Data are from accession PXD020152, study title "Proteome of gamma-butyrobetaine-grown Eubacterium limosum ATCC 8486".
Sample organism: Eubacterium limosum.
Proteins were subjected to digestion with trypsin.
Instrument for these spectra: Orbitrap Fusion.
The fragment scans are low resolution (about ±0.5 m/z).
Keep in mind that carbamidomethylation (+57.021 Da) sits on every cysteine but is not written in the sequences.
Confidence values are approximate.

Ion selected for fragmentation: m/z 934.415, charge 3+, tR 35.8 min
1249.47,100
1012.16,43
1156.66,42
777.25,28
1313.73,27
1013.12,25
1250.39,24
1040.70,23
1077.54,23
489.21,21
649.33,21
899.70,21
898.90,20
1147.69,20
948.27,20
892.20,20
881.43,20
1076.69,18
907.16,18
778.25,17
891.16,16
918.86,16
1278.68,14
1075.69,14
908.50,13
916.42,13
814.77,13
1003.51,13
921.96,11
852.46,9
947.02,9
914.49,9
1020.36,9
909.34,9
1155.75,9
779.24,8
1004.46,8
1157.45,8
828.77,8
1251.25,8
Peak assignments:
ion	m/z
b16++	891.16
y9+	907.16
b17++	948.27
b18++	1012.16
y10+	1020.36
b19++	1040.70
b20++	1076.69
b21++	1156.66
b23++	1249.47
b25++	1313.73
Best hit: DASDLWGKDVYETTEALEGACGEGAR[Deamidated]
Match probability: 0.40
Not ruled out: other (0.60)